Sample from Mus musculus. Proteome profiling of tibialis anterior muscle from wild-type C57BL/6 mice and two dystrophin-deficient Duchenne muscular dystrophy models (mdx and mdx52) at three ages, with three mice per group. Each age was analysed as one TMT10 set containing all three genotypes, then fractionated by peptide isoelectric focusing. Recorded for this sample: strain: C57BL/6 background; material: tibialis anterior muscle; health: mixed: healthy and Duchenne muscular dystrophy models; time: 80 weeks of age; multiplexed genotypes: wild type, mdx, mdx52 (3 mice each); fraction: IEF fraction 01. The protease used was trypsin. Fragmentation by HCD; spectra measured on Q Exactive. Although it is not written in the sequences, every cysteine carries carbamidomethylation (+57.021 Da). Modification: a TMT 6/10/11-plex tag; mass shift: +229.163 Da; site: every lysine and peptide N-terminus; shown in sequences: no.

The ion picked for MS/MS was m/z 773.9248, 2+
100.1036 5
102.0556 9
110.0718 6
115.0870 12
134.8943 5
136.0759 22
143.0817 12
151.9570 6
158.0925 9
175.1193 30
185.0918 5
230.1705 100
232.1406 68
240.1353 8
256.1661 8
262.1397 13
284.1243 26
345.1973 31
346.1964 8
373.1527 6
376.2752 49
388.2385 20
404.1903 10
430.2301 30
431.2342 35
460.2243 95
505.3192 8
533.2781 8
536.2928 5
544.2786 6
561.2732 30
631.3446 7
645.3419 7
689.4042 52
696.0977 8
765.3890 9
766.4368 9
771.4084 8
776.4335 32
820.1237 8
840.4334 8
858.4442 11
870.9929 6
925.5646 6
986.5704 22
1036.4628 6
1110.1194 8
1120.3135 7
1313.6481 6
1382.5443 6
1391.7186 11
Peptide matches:
- DDTPLSPSEK [99%]
Modifications: only the fixed ones
Formula: C61[13C]8H113N13[15N]2O24
Precursor error: +3.8 ppm
Bond coverage: 7 of 9
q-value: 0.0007
Taxon: Mus musculus
Order taken from the database: P4-L5, P7-S8
Ions assigned: imm. E (102.0556); intact tag (230.1705); b1 (345.1973); y1 (376.2752); b2 (460.2243); y2 (505.3192); a3 (533.2781); b3 (561.2732); y4 (689.4042); b5 (771.4084); y5 (776.4335); b6-H2O (840.4334); b6 (858.4442); y7 (986.5704)